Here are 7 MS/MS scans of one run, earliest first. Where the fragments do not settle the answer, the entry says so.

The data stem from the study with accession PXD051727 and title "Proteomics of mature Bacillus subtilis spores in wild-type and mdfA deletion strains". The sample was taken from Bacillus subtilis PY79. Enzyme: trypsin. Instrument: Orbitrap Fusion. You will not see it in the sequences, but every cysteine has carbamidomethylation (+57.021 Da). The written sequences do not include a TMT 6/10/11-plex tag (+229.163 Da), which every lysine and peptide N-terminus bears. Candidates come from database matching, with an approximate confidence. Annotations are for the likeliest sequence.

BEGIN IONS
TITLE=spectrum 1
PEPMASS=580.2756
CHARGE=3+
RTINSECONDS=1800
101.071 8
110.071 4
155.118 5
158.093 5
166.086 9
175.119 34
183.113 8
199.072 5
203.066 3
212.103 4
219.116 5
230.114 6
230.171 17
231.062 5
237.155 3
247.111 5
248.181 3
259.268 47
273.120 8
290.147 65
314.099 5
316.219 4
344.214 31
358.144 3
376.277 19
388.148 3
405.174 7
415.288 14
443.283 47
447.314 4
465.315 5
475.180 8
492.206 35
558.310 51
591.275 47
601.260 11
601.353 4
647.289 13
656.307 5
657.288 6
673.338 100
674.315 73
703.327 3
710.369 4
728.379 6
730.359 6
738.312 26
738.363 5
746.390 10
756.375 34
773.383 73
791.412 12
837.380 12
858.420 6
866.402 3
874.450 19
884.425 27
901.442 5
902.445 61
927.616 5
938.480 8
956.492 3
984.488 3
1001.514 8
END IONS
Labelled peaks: 175.119: y1 +R, 290.147: y2 +D, 405.174: y3 +D, 492.206: y4 +S, 591.275: y5 +V, 738.312: y6 +M[Oxidation], 837.380: y7 +V, 344.214: b1 +N, 443.283: b2 +V, 558.310: b3 +N[Deamidated], 673.338: b4 +D, 902.445: b6 +TQ, 1001.514: b7 +V, 158.093: y1-NH3, 273.120: y2-NH3, 388.148: y3-NH3, 475.180: y4-NH3, 674.315: y6-CH4SO, 773.383: y7-CH4SO, 901.442: y8-CH4SO, 656.307: b4-NH3, 756.375: b5-H2O, 984.488: b7-NH3, 316.219: a1, 415.288: a2, 874.450: a6, 203.066: int. SD, 212.103: int. TQ-H2O, 219.116: int. VM[Oxidation]-CO, 230.114: int. TQ, 231.062: int. N[Deamidated]D, 247.111: int. VM[Oxidation], 101.071: imm Q, 230.171: cleaved tag
Peptide matches:
  NVN[Deamidated]DTQVM[Oxidation]VSDDR [99%]
Observed mass: 1737.805 Da

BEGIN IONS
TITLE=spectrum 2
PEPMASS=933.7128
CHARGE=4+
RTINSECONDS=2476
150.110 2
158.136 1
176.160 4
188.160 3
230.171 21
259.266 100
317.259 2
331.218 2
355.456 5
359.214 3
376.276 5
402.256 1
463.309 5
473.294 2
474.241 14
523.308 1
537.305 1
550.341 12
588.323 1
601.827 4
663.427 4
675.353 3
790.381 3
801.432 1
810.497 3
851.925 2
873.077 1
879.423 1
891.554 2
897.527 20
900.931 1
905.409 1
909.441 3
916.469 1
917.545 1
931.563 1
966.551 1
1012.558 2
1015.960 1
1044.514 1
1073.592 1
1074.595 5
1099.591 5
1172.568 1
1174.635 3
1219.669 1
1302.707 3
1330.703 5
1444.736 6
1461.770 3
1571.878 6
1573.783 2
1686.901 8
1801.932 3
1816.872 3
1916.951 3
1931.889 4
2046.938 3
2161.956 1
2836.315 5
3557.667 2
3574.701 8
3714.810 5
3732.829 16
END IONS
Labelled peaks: 376.276: y1 +K, 463.309: y2 +S, 550.341: y3 +S, 663.427: y4 +I, 810.497: y5 +F, 897.527: y6 +S, 1012.558: y7 +N[Deamidated], 1099.591: y8 +S, 1571.878: y10 +KD, 1686.901: y11 +D, 359.214: b1 +E, 474.241: b2 +D, 1073.592: b5 +QKN, 537.305: b5++, 601.827: b6++ +E, 1330.703: b7 +Q, 1444.736: b8 +N, 1573.783: b9 +Q[Deamidated], 851.925: b10++ +E, 909.441: b11++ +D, 1931.889: b12 +N, 900.931: b11-NH3++, 331.218: a1, 1302.707: a7, 588.323: int. DKD, 675.353: int. DKDS, 230.171: cleaved tag
Peptide matches:
  EDQKNEQNQ[Deamidated]EDNNDKDSN[Deamidated]SFISSK [40%]
  EDQKNEQN[Deamidated]QEDNNDKDSN[Deamidated]SFISSK [25%]
  EDQKNEQNQEDNN[Deamidated]DKDSN[Deamidated]SFISSK [20%]
  EDQKNEQNQEDN[Deamidated]NDKDSN[Deamidated]SFISSK [10%]
The site of the modification is ambiguous.
Observed mass: 3730.822 Da

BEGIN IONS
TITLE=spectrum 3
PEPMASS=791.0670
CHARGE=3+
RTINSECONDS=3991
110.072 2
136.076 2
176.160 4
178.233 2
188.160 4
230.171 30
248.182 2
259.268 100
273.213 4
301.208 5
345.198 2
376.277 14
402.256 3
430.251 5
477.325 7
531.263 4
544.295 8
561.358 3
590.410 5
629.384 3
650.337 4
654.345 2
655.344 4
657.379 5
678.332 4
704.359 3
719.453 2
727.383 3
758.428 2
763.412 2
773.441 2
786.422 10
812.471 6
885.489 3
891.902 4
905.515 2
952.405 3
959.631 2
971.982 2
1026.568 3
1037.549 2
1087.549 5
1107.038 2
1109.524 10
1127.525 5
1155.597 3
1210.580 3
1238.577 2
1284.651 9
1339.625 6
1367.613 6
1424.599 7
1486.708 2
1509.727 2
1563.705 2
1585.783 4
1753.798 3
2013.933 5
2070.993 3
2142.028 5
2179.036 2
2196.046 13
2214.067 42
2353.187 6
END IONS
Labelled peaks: 376.277: y1 +K, 477.325: y2 +T, 590.410: y3 +L, 719.453: y4 +E, 905.515: y6 +DA, 1284.651: y9 +E[Cation:Na]EV, 1486.708: y11 +SD, 1585.783: y12 +V, 2070.993: y16, 301.208: b1 +A, 430.251: b2 +E, 544.295: b3 +N, 657.379: b4 +L, 786.422: b5 +E, 885.489: b6 +V, 1087.549: b8 +SD, 1238.577: b9 +E[Cation:Na], 1367.613: b10 +E, 1563.705: b12-H2O, 273.213: a1, 402.256: a2, 629.384: a4, 758.428: a5, 1210.580: a9, 1339.625: a10, 230.171: cleaved tag
Peptide matches:
  AENLEVSDEEVDAELTK with a sodium ion in place of a proton (+21.982 Da); the site is not settled [90%]
Observed mass: 2370.179 Da

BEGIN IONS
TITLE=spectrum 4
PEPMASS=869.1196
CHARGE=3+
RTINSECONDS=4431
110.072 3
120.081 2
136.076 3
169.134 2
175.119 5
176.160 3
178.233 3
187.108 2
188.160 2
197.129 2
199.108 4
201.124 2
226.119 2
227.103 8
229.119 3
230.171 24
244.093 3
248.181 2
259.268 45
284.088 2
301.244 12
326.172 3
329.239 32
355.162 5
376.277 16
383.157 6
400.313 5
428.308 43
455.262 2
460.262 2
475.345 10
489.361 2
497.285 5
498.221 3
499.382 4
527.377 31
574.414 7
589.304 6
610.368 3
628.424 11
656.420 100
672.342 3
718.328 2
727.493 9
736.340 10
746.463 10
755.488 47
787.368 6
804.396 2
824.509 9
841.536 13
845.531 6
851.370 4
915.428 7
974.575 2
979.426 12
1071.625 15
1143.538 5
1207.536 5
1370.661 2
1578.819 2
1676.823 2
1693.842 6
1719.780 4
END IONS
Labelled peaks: 376.277: y1 +K, 475.345: y2 +V, 574.414: y3 +V, 746.463: y5 +GD, 845.531: y6 +V, 974.575: y7 +E, 1071.625: y8 +P, 460.262: b2 +TE, 589.304: b3 +E, 736.340: b4 +M[Oxidation], 851.370: b5 +N[Deamidated], 979.426: b6 +Q, 1207.536: b8 +ID, 672.342: b4-CH4SO, 718.328: b4-H2O, 787.368: b5-CH4SO, 915.428: b6-CH4SO, 1143.538: b8-CH4SO, 1370.661: b10-CH4SO, 230.171: cleaved tag
Peptide matches:
  TEEM[Oxidation]N[Deamidated]QIDVQVPEVGDVVK picked at isotope +1 [85%]
Observed mass: 2604.337 Da (M+1 peak)

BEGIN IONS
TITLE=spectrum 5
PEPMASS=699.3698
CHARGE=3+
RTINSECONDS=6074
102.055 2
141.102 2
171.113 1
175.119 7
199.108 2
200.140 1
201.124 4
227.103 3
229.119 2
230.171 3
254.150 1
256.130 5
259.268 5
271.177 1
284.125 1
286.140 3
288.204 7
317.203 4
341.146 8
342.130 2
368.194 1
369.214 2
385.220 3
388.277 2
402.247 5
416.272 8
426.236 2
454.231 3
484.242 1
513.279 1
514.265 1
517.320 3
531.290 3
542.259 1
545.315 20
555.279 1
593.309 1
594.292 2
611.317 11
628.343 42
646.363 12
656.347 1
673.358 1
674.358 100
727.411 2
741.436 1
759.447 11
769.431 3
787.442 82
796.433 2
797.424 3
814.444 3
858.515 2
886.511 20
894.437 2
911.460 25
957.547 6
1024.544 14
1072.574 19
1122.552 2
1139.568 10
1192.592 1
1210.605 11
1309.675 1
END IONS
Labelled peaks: 175.119: y1 +R, 288.204: y2 +I, 402.247: y3 +N, 531.290: y4 +E, 628.343: y5 +P, 727.411: y6 +V, 814.444: y7 +S, 911.460: y8 +N[Ammonia-loss], 1024.544: y9 +L, 1139.568: y10 +D, 1210.605: y11 +A, 1309.675: y12 +V, 317.203: b1 +S, 416.272: b2 +V, 545.315: b3 +E, 674.358: b4 +E, 787.442: b5 +L, 886.511: b6 +V, 957.547: b7 +A, 1072.574: b8 +D, 271.177: y2-NH3, 385.220: y3-NH3, 513.279: y4-H2O, 514.265: y4-NH3, 611.317: y5-NH3, 796.433: y7-H2O, 797.424: y7-NH3, 894.437: y8-NH3, 1122.552: y10-NH3, 1192.592: y11-H2O, 656.347: b4-H2O, 769.431: b5-H2O, 388.277: a2, 517.320: a3, 646.363: a4, 759.447: a5, 858.515: a6, 171.113: int. VA, 199.108: int. PE-CO, 201.124: int. VE-CO, 227.103: int. PE, 229.119: int. VE, 284.125: int. N[Ammonia-loss]SV, 286.140: int. VAD, 341.146: int. PEN, 454.231: int. PENI, 102.055: imm E, 230.171: cleaved tag
Peptide matches:
  SVEELVADLN[Ammonia-loss]SVPENIR [75%]
Observed mass: 2095.088 Da

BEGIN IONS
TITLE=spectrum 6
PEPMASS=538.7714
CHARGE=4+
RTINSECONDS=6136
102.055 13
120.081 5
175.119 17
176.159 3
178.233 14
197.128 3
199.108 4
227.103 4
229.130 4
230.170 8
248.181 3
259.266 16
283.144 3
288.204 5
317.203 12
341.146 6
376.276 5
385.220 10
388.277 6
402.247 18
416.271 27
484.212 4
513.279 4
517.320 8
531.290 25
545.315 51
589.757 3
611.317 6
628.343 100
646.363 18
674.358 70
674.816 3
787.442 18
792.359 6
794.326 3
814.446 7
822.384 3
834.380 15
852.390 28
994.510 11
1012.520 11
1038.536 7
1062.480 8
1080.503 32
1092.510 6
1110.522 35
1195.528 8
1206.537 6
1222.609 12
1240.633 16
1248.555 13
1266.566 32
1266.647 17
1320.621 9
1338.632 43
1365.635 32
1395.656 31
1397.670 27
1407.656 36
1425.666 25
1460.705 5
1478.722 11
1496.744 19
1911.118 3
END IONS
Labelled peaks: 175.119: y1 +R, 288.204: y2 +I, 402.247: y3 +N, 531.290: y4 +E, 628.343: y5 +P, 814.446: y7 +SV, 484.212: y8++ +D[Cation:Ca], 1080.503: y9 +L, 1195.528: y10 +D, 1266.566: y11 +A, 1365.635: y12 +V, 1478.722: y13 +L, 317.203: b1 +S, 416.271: b2 +V, 545.315: b3 +E, 674.358: b4 +E, 787.442: b5 +L, 1338.632: b10, 1425.666: b11 +S, 385.220: y3-NH3, 513.279: y4-H2O, 611.317: y5-NH3, 589.757: y10-NH3++, 1248.555: y11-H2O, 1460.705: y13-H2O, 1320.621: b10-H2O, 1407.656: b11-H2O, 388.277: a2, 517.320: a3, 646.363: a4, 1397.670: a11, 197.128: int. VP, 199.108: int. PE-CO, 227.103: int. PE, 341.146: int. PEN, 102.055: imm E, 230.170: cleaved tag
Peptide matches:
  SVEELVADLDSVPENIR with a calcium ion in place of two protons (+37.947 Da) (unlocalised) [90%]
Observed mass: 2151.056 Da

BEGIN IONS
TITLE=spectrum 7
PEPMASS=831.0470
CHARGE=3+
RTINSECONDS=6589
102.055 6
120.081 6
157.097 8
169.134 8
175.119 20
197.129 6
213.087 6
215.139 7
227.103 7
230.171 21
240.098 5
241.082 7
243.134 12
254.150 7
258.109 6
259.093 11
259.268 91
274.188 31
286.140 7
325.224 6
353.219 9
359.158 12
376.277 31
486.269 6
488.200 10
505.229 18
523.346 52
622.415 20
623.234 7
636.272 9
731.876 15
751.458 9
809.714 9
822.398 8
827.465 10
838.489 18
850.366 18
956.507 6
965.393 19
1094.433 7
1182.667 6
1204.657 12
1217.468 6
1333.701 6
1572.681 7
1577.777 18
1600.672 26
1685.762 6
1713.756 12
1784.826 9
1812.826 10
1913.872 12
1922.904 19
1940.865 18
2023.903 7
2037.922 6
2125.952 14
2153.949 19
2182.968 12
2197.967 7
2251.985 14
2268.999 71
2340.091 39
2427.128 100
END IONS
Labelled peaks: 175.119: y1 +R, 274.188: y2 +V, 505.229: b2 +CD, 636.272: b3 +M, 850.366: b5 +VD, 965.393: b6 +D, 1094.433: b7 +E, 1600.672: b11, 1713.756: b12 +L, 1812.826: b13 +V, 486.269: y4-CH4SO, 827.465: y7-CH4SO, 956.507: y8-CH4SO, 1333.701: y11-CH4SO, 1577.777: y13-CH4SO, 1922.904: y16-CH4SO, 2037.922: y17-CH4SO, 2153.949: b16-CH4SO, 1572.681: a11, 1685.762: a12, 1784.826: a13, 809.714: precursor-CH4SO+++, 102.055: imm E, 230.171: cleaved tag
Peptide matches:
  CDMVDDEELLELVEM[Oxidation]EVR + a sodium ion in place of a proton (+21.982 Da) (site open) [90%]
Observed mass: 2490.119 Da